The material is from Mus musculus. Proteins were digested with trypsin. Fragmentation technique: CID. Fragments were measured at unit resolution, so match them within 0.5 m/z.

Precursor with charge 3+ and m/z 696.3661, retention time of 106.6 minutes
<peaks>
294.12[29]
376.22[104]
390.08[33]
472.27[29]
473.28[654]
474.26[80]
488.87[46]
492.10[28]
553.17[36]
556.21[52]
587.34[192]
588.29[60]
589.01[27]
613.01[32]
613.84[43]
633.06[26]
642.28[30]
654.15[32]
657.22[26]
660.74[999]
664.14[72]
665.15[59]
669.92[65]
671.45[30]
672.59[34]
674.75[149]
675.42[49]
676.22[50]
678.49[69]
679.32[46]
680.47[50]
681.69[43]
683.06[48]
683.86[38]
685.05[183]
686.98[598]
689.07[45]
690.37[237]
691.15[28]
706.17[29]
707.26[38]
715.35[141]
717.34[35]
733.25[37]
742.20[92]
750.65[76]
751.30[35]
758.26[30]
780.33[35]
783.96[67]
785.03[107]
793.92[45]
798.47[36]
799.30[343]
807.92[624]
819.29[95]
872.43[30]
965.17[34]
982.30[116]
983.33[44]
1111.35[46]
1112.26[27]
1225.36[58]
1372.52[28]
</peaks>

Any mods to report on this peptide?
Yes, the peptide carries a TMT 6/10/11-plex tag on the N-terminus and a TMT 6/10/11-plex tag on K13.

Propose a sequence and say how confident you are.
(tmt)-EFAELYENFQNPK(tmt)
Match confidence: confident

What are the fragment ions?
mz,ion
473.28,y2
807.92,b11(2+)
686.98,b9(2+)
799.30,b11-H2O(2+)
690.37,parent-H2O(3+)
587.34,y3
715.35,y4
982.30,b6
376.22,y1
819.29,b5
742.20,b10-H2O(2+) or b10-NH3(2+)
474.26,y2 isotope
588.29,y3 isotope
556.21,b7(2+)
488.87,y6(2+)
983.33,b6 isotope
553.17,y7(2+)
294.12,y3(2+)
1372.52,b9

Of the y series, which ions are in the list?
y1, y2, y3, y4, y6 and y7.

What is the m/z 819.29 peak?
m/z 819.29 is labelled b5, which refers to the first 5 residues (EFAEL), charge 1+.

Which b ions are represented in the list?
b5, b6, b7, b9 and b11.

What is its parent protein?
Peroxisomal ATPase PEX1 (Pex1, Q5BL07), residues 1253 to 1265.